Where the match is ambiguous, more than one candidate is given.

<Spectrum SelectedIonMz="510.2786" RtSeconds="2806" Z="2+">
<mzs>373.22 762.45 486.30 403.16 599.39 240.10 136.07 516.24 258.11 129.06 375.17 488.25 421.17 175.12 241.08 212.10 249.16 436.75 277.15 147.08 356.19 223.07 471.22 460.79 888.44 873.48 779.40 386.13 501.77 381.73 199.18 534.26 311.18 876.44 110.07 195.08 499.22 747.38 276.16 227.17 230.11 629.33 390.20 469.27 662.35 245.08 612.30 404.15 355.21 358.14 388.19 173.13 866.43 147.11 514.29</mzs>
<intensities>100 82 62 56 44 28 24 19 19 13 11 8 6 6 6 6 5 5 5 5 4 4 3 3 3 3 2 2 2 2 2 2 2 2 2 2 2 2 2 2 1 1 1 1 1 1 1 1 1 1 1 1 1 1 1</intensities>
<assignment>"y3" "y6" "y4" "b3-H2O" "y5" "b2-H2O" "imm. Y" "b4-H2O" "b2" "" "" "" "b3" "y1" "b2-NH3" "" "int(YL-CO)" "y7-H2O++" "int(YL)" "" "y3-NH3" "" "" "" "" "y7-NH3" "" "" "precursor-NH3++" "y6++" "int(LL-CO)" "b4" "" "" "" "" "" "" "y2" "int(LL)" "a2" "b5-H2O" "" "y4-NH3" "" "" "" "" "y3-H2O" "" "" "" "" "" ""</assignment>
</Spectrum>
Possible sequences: {"EQYLLPTR": "99%"}
Monoisotopic mass: 1018.5447 Da | Error: -2.1 ppm | Explained intensity: 85% | Backbone bonds with an ion: 6 of 7 | Measured neutral mass: 1018.543 Da | Order not fixed by the main ion series: E1-Q2

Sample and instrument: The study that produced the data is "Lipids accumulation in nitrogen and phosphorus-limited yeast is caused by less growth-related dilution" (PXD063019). Species in the dataset: Yarrowia lipolytica and Rhodotorula toruloides. enzyme=trypsin. Dissociation method: HCD.